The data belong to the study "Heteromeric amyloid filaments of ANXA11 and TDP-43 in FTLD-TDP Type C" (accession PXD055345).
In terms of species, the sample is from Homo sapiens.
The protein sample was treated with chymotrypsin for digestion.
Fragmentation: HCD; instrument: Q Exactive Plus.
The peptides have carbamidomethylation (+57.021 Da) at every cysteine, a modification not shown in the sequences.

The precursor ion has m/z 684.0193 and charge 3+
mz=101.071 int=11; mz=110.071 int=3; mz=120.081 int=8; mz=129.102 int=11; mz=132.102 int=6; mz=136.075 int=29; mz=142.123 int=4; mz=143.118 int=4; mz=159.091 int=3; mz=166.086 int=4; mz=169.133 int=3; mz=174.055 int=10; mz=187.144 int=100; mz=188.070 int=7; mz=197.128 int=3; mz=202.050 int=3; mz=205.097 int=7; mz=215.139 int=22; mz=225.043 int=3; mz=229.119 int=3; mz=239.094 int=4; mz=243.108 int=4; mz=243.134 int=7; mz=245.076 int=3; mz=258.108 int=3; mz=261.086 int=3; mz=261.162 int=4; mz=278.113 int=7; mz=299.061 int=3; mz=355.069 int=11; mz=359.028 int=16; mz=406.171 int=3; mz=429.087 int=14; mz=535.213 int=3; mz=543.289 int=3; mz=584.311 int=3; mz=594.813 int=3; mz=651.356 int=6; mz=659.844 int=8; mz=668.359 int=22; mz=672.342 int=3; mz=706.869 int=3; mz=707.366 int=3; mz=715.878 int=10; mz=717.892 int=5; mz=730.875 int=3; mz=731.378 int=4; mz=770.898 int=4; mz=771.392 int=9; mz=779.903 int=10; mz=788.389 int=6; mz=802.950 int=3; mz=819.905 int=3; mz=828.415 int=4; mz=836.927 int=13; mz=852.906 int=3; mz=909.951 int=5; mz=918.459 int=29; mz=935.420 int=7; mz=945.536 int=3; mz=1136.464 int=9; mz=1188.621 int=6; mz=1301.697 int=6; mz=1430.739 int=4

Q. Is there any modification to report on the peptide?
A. No, none.

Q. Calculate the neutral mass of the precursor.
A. 2049.036 Da [(m/z − 1.00728) × 3].

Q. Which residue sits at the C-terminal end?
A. Residue: leucine or isoleucine (L/I).

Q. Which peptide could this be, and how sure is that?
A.
1. TIYNQELNETRAKLDEL | 0.99

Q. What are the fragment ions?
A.
- 101.07: imm. Q
- 132.10: y1
- 136.08: imm. Y
- 187.14: a2
- 197.13: b2-H2O
- 215.14: b2
- 229.12: int. LD
- 243.11: int. NQ
- 243.13: y2-H2O
- 245.08: int. DE
- 258.11: int. QE
- 278.11: int. YN
- 406.17: int. YNQ
- 535.21: int. YNQE
- 594.81: y10²⁺
- 651.36: y11²⁺
- 706.87: y12-H2O²⁺
- 707.37: y12-NH3²⁺
- 715.88: y12²⁺
- 770.90: y13-H2O²⁺
- 771.39: y13-NH3²⁺
- 779.90: y13²⁺
- 828.42: y14-NH3²⁺
- 836.93: y14²⁺
- 909.95: y15-NH3²⁺
- 918.46: y15²⁺
- 945.54: y8
- 1188.62: y10
- 1301.70: y11
- 1430.74: y12